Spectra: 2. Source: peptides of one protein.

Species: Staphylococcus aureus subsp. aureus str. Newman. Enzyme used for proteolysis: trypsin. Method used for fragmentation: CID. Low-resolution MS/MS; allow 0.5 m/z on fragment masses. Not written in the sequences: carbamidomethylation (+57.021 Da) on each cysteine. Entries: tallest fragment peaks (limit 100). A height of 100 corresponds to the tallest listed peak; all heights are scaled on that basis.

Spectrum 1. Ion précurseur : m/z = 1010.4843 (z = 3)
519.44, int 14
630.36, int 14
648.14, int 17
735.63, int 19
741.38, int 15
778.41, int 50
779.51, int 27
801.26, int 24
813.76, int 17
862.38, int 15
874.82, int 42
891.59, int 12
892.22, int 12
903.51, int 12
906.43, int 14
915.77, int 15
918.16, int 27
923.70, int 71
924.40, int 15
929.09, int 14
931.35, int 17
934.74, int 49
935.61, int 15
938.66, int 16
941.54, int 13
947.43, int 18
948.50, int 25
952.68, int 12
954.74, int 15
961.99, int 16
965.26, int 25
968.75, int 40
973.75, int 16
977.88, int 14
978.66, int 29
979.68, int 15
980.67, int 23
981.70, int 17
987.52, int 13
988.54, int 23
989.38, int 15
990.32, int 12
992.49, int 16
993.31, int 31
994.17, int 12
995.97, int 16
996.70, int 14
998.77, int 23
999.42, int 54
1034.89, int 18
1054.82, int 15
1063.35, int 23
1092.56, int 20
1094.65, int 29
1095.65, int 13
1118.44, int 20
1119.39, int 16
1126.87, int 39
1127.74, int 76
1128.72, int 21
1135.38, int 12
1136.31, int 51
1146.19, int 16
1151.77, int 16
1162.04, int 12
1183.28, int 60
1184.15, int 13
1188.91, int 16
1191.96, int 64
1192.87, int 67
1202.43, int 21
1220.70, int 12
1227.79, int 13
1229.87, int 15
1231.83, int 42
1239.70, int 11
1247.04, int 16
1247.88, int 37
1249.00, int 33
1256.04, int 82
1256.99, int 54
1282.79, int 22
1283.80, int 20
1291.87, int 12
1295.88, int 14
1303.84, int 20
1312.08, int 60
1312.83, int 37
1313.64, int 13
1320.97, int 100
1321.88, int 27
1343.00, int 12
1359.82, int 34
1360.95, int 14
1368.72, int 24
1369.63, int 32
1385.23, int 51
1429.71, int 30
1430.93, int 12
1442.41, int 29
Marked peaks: 519.44 (b(4)), 630.36 (b(5)-H2O), 778.41 (y(6)), 779.51 (y(6) isotope), 801.26 (y(13)²⁺), 874.82 (y(14)²⁺), 923.70 (y(22)³⁺), 931.35 (y(15)²⁺), 968.75 (b(15)²⁺), 980.67 (y(8)), 981.70 (y(8) isotope), 988.54 (b(8)-H2O), 989.38 (b(8)-H2O isotope), 1063.35 (y(17)²⁺), 1094.65 (y(9)), 1095.65 (y(9) isotope), 1126.87 (b(18)²⁺), 1127.74 (y(18)²⁺), 1191.96 (y(19)²⁺), 1231.83 (y(10)), 1256.04 (y(20)²⁺), 1282.79 (b(10)), 1283.80 (b(10) isotope), 1312.08 (b(21)²⁺), 1320.97 (y(21)²⁺), 1359.82 (y(11)), 1360.95 (y(11) isotope), 1368.72 (b(22)²⁺), 1429.71 (b(11))
Possible sequences:
#1 FNKEEQETYLFLQQHNSDWANIFK (confident)

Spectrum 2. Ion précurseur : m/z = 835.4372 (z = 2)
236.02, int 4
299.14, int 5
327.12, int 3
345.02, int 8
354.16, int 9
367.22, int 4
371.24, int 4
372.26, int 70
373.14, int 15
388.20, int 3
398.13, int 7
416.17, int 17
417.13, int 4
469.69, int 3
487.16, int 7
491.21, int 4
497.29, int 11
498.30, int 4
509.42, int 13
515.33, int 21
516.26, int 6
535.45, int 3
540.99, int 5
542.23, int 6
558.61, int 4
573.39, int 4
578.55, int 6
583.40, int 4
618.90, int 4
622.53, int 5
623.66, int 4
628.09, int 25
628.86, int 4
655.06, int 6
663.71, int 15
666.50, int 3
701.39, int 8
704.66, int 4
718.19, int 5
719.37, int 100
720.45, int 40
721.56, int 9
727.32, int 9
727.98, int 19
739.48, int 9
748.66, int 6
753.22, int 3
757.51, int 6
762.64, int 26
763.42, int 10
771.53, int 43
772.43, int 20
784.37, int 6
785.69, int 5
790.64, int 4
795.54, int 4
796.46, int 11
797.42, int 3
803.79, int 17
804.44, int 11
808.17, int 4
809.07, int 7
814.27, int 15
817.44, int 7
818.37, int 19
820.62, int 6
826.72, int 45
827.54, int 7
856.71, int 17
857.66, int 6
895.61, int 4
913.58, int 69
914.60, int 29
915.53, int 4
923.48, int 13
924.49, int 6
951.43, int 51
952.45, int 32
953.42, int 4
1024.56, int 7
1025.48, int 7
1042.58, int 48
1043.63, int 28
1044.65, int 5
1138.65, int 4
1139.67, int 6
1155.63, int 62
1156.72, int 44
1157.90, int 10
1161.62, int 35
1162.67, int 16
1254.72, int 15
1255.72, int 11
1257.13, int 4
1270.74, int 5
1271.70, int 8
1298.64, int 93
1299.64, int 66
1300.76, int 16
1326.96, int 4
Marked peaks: 327.12 (b(3)-H2O), 345.02 (b(3)), 354.16 (y(4)-H2O), 372.26 (y(4)), 373.14 (y(4) isotope), 388.20 (a(4)), 398.13 (b(4)-H2O), 416.17 (b(4)), 417.13 (b(4) isotope), 491.21 (y(5)-H2O), 497.29 (b(5)-H2O), 509.42 (y(5)), 515.33 (b(5)), 516.26 (b(5) isotope), 622.53 (y(6)), 628.09 (y(12)²⁺), 663.71 (y(13)²⁺), 701.39 (y(7)-H2O), 719.37 (y(7)), 720.45 (y(7) isotope), 727.32 (y(14)²⁺ or b(14)²⁺), 739.48 (b(7)-H2O), 757.51 (b(7)), 762.64 (b(15)²⁺), 796.46 (b(8)-H2O), 814.27 (b(8)), 826.72 (prec-H2O²⁺), 913.58 (y(9)), 914.60 (y(9) isotope), 923.48 (a(9)), 951.43 (b(9)), 952.45 (b(9) isotope), 1024.56 (y(10)-H2O), 1042.58 (y(10)), 1043.63 (y(10) isotope), 1138.65 (y(11)-NH3), 1155.63 (y(11)), 1156.72 (y(11) isotope), 1161.62 (b(11)), 1162.67 (b(11) isotope), 1254.72 (y(12)), 1255.72 (y(12) isotope), 1298.64 (b(12)), 1299.64 (b(12) isotope)
Possible sequences:
#1 SEQAVIEGHPLHPGAK (confident)

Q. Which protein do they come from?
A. Aerobactin biosynthesis IucA/IucC family protein (NWMN_2082, A0A0H3K9S8).

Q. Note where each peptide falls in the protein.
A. FNKEEQETYLFLQQHNSDWANIFK (14-37), SEQAVIEGHPLHPGAK (197-212).

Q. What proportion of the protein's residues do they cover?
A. 6% coverage, from 40 of 658 residues.